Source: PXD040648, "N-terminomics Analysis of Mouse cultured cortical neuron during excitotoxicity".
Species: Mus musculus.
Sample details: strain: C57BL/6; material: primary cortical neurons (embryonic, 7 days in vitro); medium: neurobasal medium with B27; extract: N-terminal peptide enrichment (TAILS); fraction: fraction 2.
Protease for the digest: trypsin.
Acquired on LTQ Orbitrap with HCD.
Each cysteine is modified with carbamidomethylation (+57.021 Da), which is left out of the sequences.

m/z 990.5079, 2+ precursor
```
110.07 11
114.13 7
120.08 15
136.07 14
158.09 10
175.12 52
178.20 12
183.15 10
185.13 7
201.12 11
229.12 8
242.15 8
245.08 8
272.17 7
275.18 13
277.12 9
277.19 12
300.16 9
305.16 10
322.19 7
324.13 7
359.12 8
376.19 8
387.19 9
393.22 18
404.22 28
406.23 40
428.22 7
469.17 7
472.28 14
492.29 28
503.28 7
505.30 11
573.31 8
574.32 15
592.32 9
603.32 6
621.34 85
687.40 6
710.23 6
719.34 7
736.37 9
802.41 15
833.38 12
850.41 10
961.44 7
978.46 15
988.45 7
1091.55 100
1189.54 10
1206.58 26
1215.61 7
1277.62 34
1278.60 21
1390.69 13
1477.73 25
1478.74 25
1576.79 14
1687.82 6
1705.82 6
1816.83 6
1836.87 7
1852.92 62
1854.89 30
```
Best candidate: (me2)-VFEVSLADLQNDEVAFR
Est. probability: 90%
Modified residues: dimethylation on the N-terminus
Theoretical neutral mass: 1979.0000 Da
Precursor mass error: +0.6 ppm
Bonds covered: 16 of 16
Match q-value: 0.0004
Peak annotations: {"y1": 175.12, "y2": 322.19, "y3": 393.22, "y4": 492.29, "y5": 621.34, "y6": 736.37, "y7": 850.41, "y8": 978.46, "y9": 1091.55, "y10": 1206.58, "y11": 1277.62, "y12": 1390.69, "y13": 1477.73, "y14": 1576.79, "y15": 1705.82, "y16": 1852.92, "b2": 275.18, "b3": 404.22, "b4": 503.28, "y1-17": 158.09, "y2-17": 305.16, "y3-17": 376.19, "y5-18": 603.32, "y6-17": 719.34, "y7-17": 833.38, "y8-17": 961.44, "y10-17": 1189.54, "y15-18": 1687.82, "int LA": 185.13, "int SL": 201.12, "int EV": 229.12, "int LQ": 242.15, "int DE": 245.08, "int FE": 277.12, "int LAD": 300.16, "int NDE": 359.12, "int SLAD": 387.19, "Imm-F": 120.08, "y13 13C": 1478.74}